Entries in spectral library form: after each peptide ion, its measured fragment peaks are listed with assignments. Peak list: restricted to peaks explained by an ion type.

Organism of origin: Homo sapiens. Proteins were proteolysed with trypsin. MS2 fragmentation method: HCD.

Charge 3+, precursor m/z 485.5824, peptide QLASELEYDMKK
129.103: 83 y1-H2O
130.087: 17 y1-NH3
136.077: 72 imm Y
147.114: 29 y1
214.156: 23 a2
215.141: 31 internal-EL-CO
217.083: 19 internal-SE
243.135: 23 internal-EL
275.210: 20 y2
382.210: 20 b4-H2O
398.192: 15 y6-H2O 2+
406.254: 34 y3
479.579: 18 prec-H2O 3+
511.254: 81 b5-H2O
519.255: 22 y8-H2O 2+
521.279: 44 y4
571.782: 37 y9 2+
607.296: 35 y10 2+
624.338: 37 b6-H2O
684.343: 100 y5
795.371: 15 y6-H2O
813.389: 70 y6
926.468: 29 y7
Estimated confidence: firm, 99%

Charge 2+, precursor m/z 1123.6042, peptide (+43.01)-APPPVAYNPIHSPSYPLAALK
212.102: 19 b2
260.195: 24 y2
282.180: 63 internal-PLA
331.233: 25 y3
353.218: 56 internal-PLAA
365.219: 31 internal-PPVA
391.235: 71 internal-PPPV
402.271: 33 y4
462.269: 100 internal-PPPVA
612.409: 93 y6
642.322: 20 internal-PPVAYN
739.380: 55 b7
959.562: 73 y9
1018.062: 32 y19 2+
1046.590: 68 y10
1066.578: 78 y20 2+
1183.638: 25 y11
1393.778: 72 y13
1507.828: 24 y14
2035.096: 26 y19
Estimated confidence: firm, 99%